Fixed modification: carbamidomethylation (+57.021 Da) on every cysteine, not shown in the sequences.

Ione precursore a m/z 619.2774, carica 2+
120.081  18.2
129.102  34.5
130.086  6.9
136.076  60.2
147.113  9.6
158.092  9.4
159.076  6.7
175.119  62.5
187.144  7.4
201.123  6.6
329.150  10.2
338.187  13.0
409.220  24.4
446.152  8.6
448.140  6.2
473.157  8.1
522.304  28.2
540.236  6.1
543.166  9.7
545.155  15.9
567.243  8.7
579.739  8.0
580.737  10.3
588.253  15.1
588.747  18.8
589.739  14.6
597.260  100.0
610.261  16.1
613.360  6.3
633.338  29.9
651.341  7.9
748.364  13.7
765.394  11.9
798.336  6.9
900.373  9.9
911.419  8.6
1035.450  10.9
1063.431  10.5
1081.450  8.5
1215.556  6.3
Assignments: 175.119 -> y1, 338.187 -> y2, 409.220 -> y3, 522.304 -> y4, 651.341 -> y5, 765.394 -> y6, 540.236 -> y8²⁺, 159.076 -> b2, 473.157 -> b4, 900.373 -> b8, 1063.431 -> b9, 158.092 -> y1-NH3, 633.338 -> y5-H2O, 748.364 -> y6-NH3, 610.261 -> precursor-H2O²⁺, 136.076 -> Imm-Y
Candidate: TGYENELAYR plus a sodium ion in place of a proton (+21.982 Da), site not determined (confidence 0.90)
Source protein: Complement C3 (LOC127354389, A0A8C4HN87)
Position in protein: 1035-1044
Protein's organism: Dicentrarchus labrax
Precursor neutral mass: 1236.540 Da

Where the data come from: Biological source: Dicentrarchus labrax. Experimental condition: material: blood serum. Protease used: trypsin. The spectra were recorded on Orbitrap Exploris 480.